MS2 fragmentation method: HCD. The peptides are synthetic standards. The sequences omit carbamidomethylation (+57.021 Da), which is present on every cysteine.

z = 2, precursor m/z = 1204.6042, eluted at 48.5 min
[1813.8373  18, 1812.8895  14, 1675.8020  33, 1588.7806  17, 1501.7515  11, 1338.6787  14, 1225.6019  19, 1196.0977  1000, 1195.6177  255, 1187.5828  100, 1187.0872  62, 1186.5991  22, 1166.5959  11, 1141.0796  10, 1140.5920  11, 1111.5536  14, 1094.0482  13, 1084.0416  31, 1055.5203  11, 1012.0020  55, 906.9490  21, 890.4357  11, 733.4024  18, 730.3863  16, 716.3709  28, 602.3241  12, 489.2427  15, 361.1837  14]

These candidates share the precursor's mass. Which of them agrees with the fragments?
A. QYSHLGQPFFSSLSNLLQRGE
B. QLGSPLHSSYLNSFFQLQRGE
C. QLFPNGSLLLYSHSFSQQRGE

Candidate B, QLGSPLHSSYLNSFFQLQRGE.

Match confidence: 99%
Ions assigned: 1196.0977: precursor-NH3^2; 1195.6177: precursor-H2O^2; 1012.0020: y17^2; 1675.8020: y14; 1084.0416: y19^2; 716.3709: b7-NH3; 906.9490: y15^2; 1225.6019: y10; 733.4024: b7; 1588.7806: y13; 730.3863: y6; 489.2427: y4; 1338.6787: y11; 1812.8895: y15; 1111.5536: y9; 361.1837: y3; 1094.0482: b19-NH3^2; 602.3241: y5; 1501.7515: y12; 1055.5203: y18^2; 1140.5920: y20^2; 890.4357: b9-NH3; 1166.5959: b11-NH3